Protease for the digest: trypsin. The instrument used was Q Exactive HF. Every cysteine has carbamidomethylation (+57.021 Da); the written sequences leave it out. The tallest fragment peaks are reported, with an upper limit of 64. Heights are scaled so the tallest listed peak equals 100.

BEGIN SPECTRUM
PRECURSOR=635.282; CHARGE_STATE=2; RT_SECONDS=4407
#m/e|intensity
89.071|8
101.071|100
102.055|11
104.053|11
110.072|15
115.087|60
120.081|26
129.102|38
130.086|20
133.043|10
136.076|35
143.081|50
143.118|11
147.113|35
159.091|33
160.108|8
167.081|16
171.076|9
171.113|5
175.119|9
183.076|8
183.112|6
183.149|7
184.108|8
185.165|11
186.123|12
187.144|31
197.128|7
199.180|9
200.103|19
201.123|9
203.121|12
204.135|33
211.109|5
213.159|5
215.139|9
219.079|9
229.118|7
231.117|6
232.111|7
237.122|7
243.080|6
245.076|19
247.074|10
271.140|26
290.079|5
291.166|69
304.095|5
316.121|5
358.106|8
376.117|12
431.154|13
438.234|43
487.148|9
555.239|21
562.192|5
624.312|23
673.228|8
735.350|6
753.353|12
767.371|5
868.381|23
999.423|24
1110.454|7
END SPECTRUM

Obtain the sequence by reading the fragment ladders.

For precursor m/z 635.282 and charge 2+: neutral mass 1268.549 Da.

y-ion series, C-terminus onward, starting at 19.018 (water plus a proton):
y1 147.113: +128.095 = K
y2 204.135: +57.022 = G
y3 291.166: +87.031 = S
y4 438.234: +147.068 = F
y5 624.312: +186.078 = W
y6 753.353: +129.041 = E
y7 868.381: +115.028 = D
y8 999.423: +131.042 = M
From the last y ion to the intact peptide (MH+): 270.13 = a gap, perhaps N + R

b series, read from the N-terminus, beginning at a proton (1.007):
b2 143.081: +142.074 = maybe A + A
b3 271.140: +128.059 = Q

Combined: (142.074 Da)QMDEWFSGK. These steps give only the mass of each gap.

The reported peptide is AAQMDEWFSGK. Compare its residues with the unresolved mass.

The gap of 142.074 is AA, calculated 142.074.
The peptide's calculated mass is 1268.550 Da.

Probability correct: 0.99
Peaks accounted for: immonium Q = 101.07, immonium E = 102.06, immonium M = 104.05, a2 = 115.09, immonium F = 120.08, y1-H2O = 129.10, y1-NH3 = 130.09, b2 = 143.08, y1 = 147.11, immonium W = 159.09, y2-H2O = 186.12, int. AQ = 200.10, y2 = 204.14, int. MD-CO = 219.08, int. DE = 245.08, int. MD = 247.07, b3 = 271.14, y3 = 291.17, int. MDE-H2O = 358.11, int. MDE = 376.12, int. DEW = 431.15, y4 = 438.23, y9-H2O++ = 555.24, int. MDEW = 562.19, y5 = 624.31, y6-H2O = 735.35, y6 = 753.35, y7 = 868.38, y8 = 999.42, y9-NH3 = 1110.45